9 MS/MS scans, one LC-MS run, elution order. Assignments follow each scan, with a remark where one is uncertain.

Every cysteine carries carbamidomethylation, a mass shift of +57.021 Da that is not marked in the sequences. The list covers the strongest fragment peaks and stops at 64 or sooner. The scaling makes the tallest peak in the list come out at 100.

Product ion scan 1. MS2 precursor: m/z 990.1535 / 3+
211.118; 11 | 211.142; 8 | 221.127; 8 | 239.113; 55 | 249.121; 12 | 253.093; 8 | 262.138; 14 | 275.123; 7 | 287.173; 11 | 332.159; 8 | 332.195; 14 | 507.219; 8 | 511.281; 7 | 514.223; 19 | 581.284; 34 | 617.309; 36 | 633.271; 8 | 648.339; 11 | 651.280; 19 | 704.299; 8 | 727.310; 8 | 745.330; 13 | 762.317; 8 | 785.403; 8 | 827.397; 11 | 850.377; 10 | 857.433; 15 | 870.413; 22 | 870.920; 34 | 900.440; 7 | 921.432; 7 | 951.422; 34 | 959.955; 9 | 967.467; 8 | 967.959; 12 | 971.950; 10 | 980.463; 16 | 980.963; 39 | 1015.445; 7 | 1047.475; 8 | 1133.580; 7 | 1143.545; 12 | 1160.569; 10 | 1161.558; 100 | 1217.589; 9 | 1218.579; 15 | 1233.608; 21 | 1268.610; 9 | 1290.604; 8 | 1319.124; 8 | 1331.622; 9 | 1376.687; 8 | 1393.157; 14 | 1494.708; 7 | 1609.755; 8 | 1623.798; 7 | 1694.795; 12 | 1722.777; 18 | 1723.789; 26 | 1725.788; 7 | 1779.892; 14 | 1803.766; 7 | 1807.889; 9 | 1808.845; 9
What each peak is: 262.138 [y2 +DK], 514.223 [y4 +HD], 651.280 [y5 +H], 850.377 [y7 +AQ], 951.422 [y8 +T], 1161.558 [y10 +PI], 581.284 [y10(2+)], 1494.708 [y13 +YGI], 1609.755 [y14 +D], 1268.610 [y22(2+)], 1319.124 [y23(2+) +T], 332.195 [b3 +AIF], 648.339 [b6 +TTN], 1694.795 [b15], 1807.889 [b16 +I], 633.271 [y5-H2O], 762.317 [y6-NH3], 1047.475 [y9-NH3], 1143.545 [y10-H2O], 980.463 [y17-H2O(2+)], 980.963 [y17-NH3(2+)], 1779.892 [a16], 211.142 [int(IP)], 221.127 [int(FT-CO)], 249.121 [int(FT)], 253.093 [int(HD)], 275.123 [int(HH)], 511.281 [int(PITAQ)]
Rank 1: AIFTTNPFVRPDDYGIPITAQHHDDK
Assignment confidence: 90%
Next best: -
PTMs: none
Calculated mass: 2967.4515 Da
Protein match: Putative Nitrite oxidoreductase, alpha subunit (NITMOv2_4538, A0A0K2GJY5)
Specificity: one end was not made by the enzyme

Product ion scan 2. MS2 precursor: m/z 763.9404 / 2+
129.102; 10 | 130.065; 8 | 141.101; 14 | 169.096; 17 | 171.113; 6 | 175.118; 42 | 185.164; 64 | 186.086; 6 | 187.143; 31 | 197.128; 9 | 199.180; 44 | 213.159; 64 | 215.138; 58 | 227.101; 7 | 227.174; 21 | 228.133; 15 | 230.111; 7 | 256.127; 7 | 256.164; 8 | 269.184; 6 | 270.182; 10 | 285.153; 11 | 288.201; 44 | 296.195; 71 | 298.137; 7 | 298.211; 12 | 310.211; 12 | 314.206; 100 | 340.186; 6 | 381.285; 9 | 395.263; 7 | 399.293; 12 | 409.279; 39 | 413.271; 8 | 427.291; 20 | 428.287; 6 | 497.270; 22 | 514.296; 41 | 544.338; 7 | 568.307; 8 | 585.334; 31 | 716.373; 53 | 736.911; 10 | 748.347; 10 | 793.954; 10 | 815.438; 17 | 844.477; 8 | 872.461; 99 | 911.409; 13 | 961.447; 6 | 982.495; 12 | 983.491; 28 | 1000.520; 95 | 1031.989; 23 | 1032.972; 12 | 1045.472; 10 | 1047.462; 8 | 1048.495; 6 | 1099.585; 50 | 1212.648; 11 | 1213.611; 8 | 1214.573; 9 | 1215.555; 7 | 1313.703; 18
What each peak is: 175.118 [y1 +R], 288.201 [y2 +L], 514.296 [y4 +PE], 585.334 [y5 +A], 716.373 [y6 +M], 815.438 [y7 +V], 872.461 [y8 +G], 1000.520 [y9 +Q], 1099.585 [y10 +V], 213.159 [b2 +VI], 314.206 [b3 +T], 427.291 [b4 +L], 497.270 [y4-NH3], 568.307 [y5-NH3], 983.491 [y9-NH3], 296.195 [b3-H2O], 409.279 [b4-H2O], 185.164 [a2], 399.293 [a4], 141.101 [int(AP-CO)], 169.096 [int(AP)], 186.086 [int(QG)], 187.143 [int(IT-CO)], 197.128 [int(IT-H2O)], 215.138 [int(IT)], 227.101 [int(PE)], 228.133 [int(VQ)], 285.153 [int(VQG)], 298.137 [int(APE)], 340.186 [int(PEL)]
Rank 1: VITLVQGVMAPELR isolated at M+1
Assignment confidence: 99%
Next best: -
PTMs: none
Calculated mass: 1524.8698 Da
Protein match: Cell division ATP-binding protein FtsE (ftsE, A0A0K2GG77)

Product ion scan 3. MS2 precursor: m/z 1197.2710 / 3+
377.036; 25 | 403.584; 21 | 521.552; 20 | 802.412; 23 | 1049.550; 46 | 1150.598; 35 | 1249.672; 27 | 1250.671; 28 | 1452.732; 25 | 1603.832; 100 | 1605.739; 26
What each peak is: 1049.550 [y9], 1150.598 [y10 +T], 1603.832 [y14], 802.412 [y14(2+)], 1249.672 [b13], 1250.671 [b13 M+1]
Rank 1: KAIVVMGADHGVAEEGVSAYPQEVTGQMLLNFAR isolated at M+2
Assignment confidence: 60%
Next best: -

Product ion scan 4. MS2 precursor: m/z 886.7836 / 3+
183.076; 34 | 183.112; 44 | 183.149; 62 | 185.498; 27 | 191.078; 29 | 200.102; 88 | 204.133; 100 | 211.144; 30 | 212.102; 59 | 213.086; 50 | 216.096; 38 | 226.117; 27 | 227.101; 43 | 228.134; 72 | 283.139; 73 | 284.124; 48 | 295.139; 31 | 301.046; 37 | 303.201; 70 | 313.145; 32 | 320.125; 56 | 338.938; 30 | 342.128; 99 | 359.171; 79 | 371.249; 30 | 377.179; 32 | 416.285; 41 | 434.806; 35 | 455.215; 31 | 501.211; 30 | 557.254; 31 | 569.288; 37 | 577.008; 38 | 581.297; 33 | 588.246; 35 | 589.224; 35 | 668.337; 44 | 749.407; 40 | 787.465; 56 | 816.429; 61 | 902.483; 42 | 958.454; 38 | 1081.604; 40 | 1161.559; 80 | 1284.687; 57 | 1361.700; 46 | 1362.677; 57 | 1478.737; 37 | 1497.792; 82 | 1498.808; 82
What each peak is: 204.133 [y2 +GK], 303.201 [y3 +V], 416.285 [y4 +I], 787.465 [y8], 200.102 [b2 +QA], 183.076 [b2-NH3], 501.211 [b5-H2O], 589.224 [b6-NH3], 228.134 [int(AVG)], 320.125 [int(GFD)], 342.128 [int(PDE)], 455.215 [int(PDEL)]
Rank 1: QAGFDSPDELAAAVGFGHVATAQIVGK isolated at M+2
Assignment confidence: 60%
Next best: -

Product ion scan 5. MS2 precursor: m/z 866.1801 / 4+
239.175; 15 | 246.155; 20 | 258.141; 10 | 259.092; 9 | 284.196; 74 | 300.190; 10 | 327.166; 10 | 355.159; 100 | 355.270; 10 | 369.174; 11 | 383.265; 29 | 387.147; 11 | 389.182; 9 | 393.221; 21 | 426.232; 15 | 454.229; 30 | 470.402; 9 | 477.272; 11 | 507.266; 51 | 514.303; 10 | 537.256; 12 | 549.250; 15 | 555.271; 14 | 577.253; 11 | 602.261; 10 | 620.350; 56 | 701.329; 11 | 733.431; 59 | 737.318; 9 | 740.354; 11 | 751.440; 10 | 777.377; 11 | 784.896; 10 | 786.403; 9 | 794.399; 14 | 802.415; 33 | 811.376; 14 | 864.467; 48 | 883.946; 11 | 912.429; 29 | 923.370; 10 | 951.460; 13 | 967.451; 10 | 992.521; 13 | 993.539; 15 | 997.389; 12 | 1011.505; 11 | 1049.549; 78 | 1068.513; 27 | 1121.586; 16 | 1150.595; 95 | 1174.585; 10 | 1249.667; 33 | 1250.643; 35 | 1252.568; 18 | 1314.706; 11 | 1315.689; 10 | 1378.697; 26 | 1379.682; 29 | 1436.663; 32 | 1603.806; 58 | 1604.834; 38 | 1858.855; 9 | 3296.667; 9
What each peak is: 246.155 [y2 +AR], 393.221 [y3 +F], 507.266 [y4 +N], 620.350 [y5 +L], 733.431 [y6 +L], 864.467 [y7 +M], 992.521 [y8 +Q], 1049.549 [y9 +G], 1150.595 [y10 +T], 1249.667 [y11 +V], 1378.697 [y12 +E], 1603.806 [y14 +PQ], 802.415 [y14(2+)], 883.946 [y15(2+) +Y], 284.196 [b3 +AIV], 383.265 [b4 +V], 514.303 [b5 +M], 951.460 [b10], 1121.586 [b12 +VA], 1379.682 [b14 +EE], 1436.663 [b15 +G], 355.270 [a4], 259.092 [int(EE)], 355.159 [int(PQE)], 387.147 [int(AEEG)], 389.182 [int(YPQ)], 454.229 [int(PQEV)], 555.271 [int(PQEVT)]
Rank 1: AIVVMGADHGVAEEGVSAYPQEVTGQMLLNFAR isolated at M+2
Assignment confidence: 99%
Next best: -
PTMs: none
Calculated mass: 3458.6963 Da
Protein match: Nicotinate-nucleotide--dimethylbenzimidazole phosphoribosyltransferase (cobT, A0A0K2GBR3)

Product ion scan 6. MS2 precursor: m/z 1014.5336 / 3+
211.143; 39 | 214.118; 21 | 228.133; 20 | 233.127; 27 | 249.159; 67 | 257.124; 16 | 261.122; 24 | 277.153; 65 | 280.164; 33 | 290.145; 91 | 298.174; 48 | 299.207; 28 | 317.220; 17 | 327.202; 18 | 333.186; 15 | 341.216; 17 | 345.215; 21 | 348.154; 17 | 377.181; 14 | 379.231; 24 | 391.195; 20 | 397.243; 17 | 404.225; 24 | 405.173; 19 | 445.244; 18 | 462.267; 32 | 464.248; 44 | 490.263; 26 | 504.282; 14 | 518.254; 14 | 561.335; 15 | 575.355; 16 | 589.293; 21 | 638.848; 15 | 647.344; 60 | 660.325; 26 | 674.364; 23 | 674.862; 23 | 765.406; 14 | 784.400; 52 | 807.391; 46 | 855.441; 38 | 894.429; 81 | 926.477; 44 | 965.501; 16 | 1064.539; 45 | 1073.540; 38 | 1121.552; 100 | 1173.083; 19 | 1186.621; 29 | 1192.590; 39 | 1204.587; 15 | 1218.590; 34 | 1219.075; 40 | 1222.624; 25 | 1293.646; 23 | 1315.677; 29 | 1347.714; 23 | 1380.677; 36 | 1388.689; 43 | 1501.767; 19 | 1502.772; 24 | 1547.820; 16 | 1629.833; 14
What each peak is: 290.145 [y2 +DR], 405.173 [y3 +D], 518.254 [y4 +L], 589.293 [y5 +A], 660.325 [y6 +A], 807.391 [y7 +F], 894.429 [y8 +S], 1064.539 [y10 +GI], 1121.552 [y11 +G], 1192.590 [y12 +A], 1293.646 [y13 +T], 1380.677 [y14 +S], 1173.083 [y23(2+)], 1222.624 [y24(2+) +V], 1315.677 [y26(2+) +SV], 298.174 [b3 +SLP], 1547.820 [b15], 280.164 [b3-H2O], 765.406 [b15-H2O(2+)], 228.133 [int(GGI)], 377.181 [int(SFAA)], 397.243 [int(PISV)]
Rank 1: SLPISVVSPRPVDEAISTAGGISFAALDDR isolated at M+1
Assignment confidence: 99%
Next best: -
PTMs: none
Calculated mass: 3039.5877 Da
Protein match: Putative Oxidoreductase with FAD/NAD(P)-binding domain (NITMOv2_2036, A0A0K2GBY1)

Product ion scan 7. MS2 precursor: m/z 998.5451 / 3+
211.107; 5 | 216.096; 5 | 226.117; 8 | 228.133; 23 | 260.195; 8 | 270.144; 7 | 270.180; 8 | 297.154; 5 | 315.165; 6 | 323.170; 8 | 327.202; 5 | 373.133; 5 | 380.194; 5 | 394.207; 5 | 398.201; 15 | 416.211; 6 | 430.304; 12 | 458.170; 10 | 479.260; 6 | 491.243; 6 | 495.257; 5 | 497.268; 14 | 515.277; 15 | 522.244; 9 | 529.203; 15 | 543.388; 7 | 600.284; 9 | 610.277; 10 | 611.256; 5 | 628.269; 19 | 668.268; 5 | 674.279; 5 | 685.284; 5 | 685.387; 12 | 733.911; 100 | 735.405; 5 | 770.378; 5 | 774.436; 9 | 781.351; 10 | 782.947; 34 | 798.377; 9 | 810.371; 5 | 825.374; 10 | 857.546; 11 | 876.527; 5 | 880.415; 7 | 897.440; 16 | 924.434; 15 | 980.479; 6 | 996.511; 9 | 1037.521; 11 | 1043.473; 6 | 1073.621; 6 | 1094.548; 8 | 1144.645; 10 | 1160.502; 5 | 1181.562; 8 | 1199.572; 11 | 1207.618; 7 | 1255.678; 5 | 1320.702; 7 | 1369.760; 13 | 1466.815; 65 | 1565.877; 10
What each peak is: 260.195 [y2 +LK], 430.304 [y4 +GL], 543.388 [y5 +I], 857.546 [y8 +SQV], 1073.621 [y10 +TD], 1144.645 [y11 +A], 1369.760 [y13 +PQ], 685.387 [y13(2+)], 1466.815 [y14 +P], 733.911 [y14(2+)], 1565.877 [y15 +V], 228.133 [b2 +VQ], 315.165 [b3 +S], 416.211 [b4 +T], 515.277 [b5 +V], 1255.678 [y12-NH3], 774.436 [y15-H2O(2+)], 211.107 [b2-NH3], 297.154 [b3-H2O], 398.201 [b4-H2O], 497.268 [b5-H2O], 924.434 [b9-CH4SO], 1094.548 [b11-CH4SO], 216.096 [int(QS)], 226.117 [int(PQ)], 270.180 [int(VGL)], 323.170 [int(PPQ)], 394.207 [int(PPQA)], 495.257 [int(PPQAT)], 610.277 [int(PPQATD)]
Rank 1: VQSTVPDM[+15.9949]NAVGLVVPPQATDSQVIGLLK isolated at M+1
Assignment confidence: 80%
Next best: VQSTVPDM[+15.9949]N[+0.9840]AVGLVVPPQATDSQVIGLLK - 5%
The 1 Da shift has two readings: isotope or deamidation.
Protein match: Uncharacterized protein (NITMOv2_1109, A0A0K2G9C6)

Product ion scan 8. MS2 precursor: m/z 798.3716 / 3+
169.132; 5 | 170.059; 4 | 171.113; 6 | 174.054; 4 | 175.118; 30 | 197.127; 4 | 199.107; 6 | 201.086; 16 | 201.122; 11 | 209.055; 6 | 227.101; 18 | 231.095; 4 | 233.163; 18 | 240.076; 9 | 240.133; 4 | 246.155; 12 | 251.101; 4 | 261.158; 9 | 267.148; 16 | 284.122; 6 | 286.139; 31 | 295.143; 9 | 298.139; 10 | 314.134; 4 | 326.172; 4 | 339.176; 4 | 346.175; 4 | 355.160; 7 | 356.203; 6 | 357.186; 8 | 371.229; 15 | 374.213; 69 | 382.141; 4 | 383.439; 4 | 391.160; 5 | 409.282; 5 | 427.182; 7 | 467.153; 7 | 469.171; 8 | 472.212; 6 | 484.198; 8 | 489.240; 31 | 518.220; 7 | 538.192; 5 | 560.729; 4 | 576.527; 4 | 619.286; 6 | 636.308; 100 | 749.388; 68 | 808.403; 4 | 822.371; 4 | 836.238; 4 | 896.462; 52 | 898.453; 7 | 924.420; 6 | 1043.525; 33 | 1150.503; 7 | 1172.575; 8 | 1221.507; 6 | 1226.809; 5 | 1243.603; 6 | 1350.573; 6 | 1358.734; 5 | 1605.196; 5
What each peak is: 175.118 [y1 +R], 246.155 [y2 +A], 374.213 [y3 +Q], 489.240 [y4 +D], 636.308 [y5 +F], 749.388 [y6 +I], 896.462 [y7 +F], 1043.525 [y8 +F], 1172.575 [y9 +E], 1243.603 [y10 +A], 171.113 [b2 +LG], 286.139 [b3 +D], 1150.503 [b10], 1350.573 [b12 +AE], 356.203 [y3-H2O], 357.186 [y3-NH3], 472.212 [y4-NH3], 619.286 [y5-NH3], 199.107 [int(PE-CO)], 201.086 [int(EA)], 201.122 [int(IS)], 227.101 [int(PE)], 233.163 [int(FI-CO)], 251.101 [int(SY)], 261.158 [int(FI)], 267.148 [int(FF-CO)], 284.122 [int(GPE)], 295.143 [int(FF)], 298.139 [int(PEA)], 355.160 [int(GPEA)], 382.141 [int(YW[+31.9898])], 391.160 [int(FDQ)], 427.182 [int(PEAE)], 469.171 [int(SYW[+31.9898])]
Rank 1: LGDISYW[+31.9898]GPEAEFFIFDQAR
Assignment confidence: 80%
Next best: -

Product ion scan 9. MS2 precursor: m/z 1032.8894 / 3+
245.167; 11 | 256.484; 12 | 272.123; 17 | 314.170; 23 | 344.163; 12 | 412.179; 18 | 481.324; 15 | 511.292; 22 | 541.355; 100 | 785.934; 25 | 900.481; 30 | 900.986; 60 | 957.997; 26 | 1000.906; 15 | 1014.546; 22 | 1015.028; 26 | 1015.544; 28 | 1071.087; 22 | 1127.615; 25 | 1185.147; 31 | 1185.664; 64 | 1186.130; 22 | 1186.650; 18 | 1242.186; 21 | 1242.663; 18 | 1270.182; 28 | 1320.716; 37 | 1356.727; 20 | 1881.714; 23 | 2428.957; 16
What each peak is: 541.355 [y4], 900.481 [y16(2+)], 957.997 [y17(2+) +D], 1014.546 [y18(2+) +I], 1071.087 [y19(2+) +I], 1127.615 [y20(2+) +L], 1185.147 [y21(2+) +D], 1270.182 [y23(2+) +GI], 1320.716 [y24(2+) +T], 314.170 [b3 +AIE], 272.123 [int(EAA)], 900.986 [y16(2+) M+1]
Rank 1: AIEAATGIDLIIDETPEAVIISGFDPLRR isolated at M+1
Assignment confidence: 90%
Next best: -
PTMs: none
Calculated mass: 3094.6550 Da
Protein match: Ribonuclease Y (rny, A0A0K2GHX4)

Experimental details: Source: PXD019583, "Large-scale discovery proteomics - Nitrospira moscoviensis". The sample under study is from Nitrospira moscoviensis. Recorded for this sample: run type: fraction series; strain: M-1; genome: NZ_CP011801.1; material: cells; medium: NOB mineral salts medium with nitrite; setting: membrane bioreactor, steady state; extract: soluble protein fraction, high pH reversed-phase fractionated; fraction: high pH fraction 7. The peptides come from proteins digested with trypsin. Spectra were acquired on Q Exactive.